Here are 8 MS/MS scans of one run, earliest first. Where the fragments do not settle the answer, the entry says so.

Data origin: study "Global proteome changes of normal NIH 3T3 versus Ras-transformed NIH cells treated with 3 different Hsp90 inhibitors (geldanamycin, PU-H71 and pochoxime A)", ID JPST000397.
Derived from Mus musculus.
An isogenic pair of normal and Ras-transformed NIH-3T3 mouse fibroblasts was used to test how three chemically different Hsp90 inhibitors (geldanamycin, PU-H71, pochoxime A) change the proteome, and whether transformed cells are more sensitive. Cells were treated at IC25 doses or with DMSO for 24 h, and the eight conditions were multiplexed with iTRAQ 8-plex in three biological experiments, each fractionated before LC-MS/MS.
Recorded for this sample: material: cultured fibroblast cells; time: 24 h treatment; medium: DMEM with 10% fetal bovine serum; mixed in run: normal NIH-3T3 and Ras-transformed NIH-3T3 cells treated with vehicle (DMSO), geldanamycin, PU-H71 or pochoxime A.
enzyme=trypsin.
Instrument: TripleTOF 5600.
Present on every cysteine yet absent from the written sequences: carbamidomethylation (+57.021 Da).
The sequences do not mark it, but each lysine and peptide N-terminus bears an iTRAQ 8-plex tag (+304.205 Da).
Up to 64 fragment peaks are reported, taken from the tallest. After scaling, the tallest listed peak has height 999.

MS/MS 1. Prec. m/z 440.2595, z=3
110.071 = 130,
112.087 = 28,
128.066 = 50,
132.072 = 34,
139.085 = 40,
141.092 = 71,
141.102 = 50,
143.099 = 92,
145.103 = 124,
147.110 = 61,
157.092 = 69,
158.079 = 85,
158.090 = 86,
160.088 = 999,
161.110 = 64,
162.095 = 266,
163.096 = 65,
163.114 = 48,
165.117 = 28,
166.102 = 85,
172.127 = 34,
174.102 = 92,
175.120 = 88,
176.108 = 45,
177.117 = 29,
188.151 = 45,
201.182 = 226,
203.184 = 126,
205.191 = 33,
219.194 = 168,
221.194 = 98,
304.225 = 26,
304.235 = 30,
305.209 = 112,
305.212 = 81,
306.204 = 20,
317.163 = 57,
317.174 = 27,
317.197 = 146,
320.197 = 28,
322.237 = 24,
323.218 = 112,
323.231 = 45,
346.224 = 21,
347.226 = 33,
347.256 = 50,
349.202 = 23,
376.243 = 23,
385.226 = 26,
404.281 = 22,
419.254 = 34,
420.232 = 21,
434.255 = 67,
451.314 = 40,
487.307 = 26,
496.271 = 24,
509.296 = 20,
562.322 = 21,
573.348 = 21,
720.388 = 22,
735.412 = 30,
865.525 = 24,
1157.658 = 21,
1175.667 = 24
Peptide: no peptide assigned

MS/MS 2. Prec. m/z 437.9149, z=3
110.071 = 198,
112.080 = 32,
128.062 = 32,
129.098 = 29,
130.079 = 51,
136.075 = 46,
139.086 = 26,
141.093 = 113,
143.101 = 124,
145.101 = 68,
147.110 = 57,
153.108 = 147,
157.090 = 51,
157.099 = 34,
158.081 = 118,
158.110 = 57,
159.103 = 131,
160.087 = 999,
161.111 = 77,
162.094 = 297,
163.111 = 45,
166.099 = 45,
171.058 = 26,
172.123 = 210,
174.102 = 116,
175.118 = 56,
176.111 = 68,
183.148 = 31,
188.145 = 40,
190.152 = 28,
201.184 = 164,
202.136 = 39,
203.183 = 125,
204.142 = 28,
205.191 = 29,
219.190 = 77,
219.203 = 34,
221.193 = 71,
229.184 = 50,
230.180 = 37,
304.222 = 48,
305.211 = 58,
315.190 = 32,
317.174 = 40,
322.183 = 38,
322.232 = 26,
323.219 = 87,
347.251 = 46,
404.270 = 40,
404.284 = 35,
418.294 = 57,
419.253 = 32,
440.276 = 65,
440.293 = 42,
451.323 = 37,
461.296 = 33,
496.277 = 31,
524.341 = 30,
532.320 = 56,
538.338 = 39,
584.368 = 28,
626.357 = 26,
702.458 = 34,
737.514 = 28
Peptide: unassigned

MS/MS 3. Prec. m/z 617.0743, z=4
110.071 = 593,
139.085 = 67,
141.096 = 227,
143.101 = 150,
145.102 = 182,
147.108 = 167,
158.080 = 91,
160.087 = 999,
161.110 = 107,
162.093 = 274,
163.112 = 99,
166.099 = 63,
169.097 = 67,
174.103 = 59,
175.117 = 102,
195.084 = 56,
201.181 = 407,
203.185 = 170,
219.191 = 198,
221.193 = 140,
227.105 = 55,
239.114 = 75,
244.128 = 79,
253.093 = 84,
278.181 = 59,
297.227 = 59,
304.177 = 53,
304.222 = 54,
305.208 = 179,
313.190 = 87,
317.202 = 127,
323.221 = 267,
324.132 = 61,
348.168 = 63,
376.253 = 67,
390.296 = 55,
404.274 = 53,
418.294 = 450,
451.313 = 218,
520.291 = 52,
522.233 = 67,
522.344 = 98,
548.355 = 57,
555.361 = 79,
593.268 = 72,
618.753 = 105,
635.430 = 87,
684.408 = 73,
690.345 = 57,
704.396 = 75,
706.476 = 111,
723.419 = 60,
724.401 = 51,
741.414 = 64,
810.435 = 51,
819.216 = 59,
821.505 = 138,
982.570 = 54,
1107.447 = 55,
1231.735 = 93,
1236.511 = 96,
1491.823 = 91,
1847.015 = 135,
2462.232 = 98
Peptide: SAASGHDRSTRGAPAGACK (0.15) or IGGGDTTEHIQTHFESK (0.10) or LGGGDTTEHIQTHFESK (0.10)
Marked peaks for the leading candidate:
- 451.31: y1 +K
- 810.44: y5
- 110.07: H immonium

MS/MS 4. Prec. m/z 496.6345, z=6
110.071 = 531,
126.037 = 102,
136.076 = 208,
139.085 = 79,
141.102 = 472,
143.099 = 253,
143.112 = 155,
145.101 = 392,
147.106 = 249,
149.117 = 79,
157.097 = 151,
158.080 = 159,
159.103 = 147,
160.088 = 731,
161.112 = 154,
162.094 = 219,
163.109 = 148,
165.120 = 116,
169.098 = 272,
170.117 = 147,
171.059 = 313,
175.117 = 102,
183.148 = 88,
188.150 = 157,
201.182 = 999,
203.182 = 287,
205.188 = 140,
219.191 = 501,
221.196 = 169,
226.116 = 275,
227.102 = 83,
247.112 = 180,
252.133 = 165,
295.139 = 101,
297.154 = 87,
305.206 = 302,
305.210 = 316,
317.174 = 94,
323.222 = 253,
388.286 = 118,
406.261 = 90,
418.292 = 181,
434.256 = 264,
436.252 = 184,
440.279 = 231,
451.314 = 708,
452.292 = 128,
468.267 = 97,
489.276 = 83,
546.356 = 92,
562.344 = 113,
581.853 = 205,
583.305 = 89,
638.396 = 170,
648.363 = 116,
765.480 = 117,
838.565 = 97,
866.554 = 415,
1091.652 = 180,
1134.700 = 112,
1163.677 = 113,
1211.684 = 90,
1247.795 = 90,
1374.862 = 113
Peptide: EKPQALVTSPATPLPAGSGIK (0.80)
Marked peaks:
- 451.31: y1 +K
- 765.48: y5
- 434.26: b1 +E
- 866.55: b2 +K
- 1091.65: b4 +PQ
- 581.85: b5++ +A
- 638.40: b6++ +L
- 1374.86: b7 +V
- 406.26: a1
- 838.57: a2
- 305.21: whole tag

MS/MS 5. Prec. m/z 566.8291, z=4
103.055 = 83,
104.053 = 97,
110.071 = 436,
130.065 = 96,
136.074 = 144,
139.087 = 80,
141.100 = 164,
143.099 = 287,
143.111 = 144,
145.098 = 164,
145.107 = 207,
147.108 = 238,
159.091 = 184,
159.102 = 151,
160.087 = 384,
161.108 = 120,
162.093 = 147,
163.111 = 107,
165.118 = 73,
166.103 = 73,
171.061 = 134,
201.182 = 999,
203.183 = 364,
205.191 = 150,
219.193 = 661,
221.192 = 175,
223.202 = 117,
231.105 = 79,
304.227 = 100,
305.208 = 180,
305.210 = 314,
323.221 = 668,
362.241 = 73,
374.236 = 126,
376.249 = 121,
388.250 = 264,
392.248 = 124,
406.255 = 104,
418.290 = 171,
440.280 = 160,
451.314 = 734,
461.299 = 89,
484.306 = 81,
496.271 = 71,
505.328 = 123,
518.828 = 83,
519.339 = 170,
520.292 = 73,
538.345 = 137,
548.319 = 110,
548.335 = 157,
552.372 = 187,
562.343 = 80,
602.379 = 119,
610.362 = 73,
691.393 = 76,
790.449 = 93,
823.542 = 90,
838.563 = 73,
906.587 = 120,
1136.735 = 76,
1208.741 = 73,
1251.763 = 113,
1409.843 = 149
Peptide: TKEQILEEFSK (0.80)
Marked peaks:
- 451.31: y1 +K
- 538.35: y2 +S
- 406.26: b1 +T
- 838.56: b2 +K
- 484.31: b3++ +E
- 548.34: b4++ +Q
- 1208.74: b5 +I
- 790.45: b8++ +LEE
- 520.29: y6-NH3++
- 562.34: prec-H2O++++
- 305.21: whole tag

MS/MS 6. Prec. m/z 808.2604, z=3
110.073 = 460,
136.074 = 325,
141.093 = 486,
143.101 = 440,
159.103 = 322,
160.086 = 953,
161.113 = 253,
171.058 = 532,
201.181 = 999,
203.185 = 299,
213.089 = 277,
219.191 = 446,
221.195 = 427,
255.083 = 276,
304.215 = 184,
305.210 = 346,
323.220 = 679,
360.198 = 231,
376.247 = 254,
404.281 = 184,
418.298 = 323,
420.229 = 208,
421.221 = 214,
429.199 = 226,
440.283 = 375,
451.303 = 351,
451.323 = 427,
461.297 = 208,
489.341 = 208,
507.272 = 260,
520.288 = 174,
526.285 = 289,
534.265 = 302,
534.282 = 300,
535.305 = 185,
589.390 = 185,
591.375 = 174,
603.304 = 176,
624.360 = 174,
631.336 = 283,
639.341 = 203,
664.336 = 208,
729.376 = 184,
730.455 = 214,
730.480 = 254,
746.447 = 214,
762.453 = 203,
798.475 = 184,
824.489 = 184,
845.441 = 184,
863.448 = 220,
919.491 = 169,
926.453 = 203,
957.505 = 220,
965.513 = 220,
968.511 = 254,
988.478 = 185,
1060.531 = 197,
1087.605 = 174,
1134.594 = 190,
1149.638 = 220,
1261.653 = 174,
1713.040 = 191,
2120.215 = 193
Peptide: no peptide assigned

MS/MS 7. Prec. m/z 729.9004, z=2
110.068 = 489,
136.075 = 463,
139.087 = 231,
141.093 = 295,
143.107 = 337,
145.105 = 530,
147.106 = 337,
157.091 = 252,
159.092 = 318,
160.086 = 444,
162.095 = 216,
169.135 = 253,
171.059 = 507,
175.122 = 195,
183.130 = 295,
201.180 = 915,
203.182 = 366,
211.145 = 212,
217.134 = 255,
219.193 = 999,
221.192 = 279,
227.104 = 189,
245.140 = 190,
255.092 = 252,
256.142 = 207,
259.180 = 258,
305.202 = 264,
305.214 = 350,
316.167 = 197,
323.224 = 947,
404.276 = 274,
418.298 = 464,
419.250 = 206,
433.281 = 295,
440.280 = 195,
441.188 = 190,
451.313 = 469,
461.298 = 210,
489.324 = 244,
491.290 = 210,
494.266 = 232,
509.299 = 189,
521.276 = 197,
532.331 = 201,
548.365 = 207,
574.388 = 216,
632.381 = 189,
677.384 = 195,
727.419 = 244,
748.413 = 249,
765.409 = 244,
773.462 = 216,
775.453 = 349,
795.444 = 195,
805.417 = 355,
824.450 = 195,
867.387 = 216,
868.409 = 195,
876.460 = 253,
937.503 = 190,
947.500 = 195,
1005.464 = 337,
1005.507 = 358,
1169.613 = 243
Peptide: no peptide assigned

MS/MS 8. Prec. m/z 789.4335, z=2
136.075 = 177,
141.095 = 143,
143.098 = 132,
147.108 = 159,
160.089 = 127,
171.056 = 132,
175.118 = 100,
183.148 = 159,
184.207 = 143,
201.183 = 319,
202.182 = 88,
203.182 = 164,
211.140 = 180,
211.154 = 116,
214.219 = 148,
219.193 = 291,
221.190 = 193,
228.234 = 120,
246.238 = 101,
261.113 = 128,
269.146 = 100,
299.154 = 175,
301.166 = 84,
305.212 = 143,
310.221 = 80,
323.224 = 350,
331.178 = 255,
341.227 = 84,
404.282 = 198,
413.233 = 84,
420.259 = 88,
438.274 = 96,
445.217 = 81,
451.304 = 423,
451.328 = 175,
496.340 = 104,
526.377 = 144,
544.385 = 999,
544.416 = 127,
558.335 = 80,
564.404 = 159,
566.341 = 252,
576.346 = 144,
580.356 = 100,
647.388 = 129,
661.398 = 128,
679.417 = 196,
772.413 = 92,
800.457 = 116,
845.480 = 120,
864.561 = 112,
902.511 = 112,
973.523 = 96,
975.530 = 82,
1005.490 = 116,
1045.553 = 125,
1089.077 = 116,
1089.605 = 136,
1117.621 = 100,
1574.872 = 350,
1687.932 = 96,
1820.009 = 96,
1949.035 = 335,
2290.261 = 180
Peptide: no confident match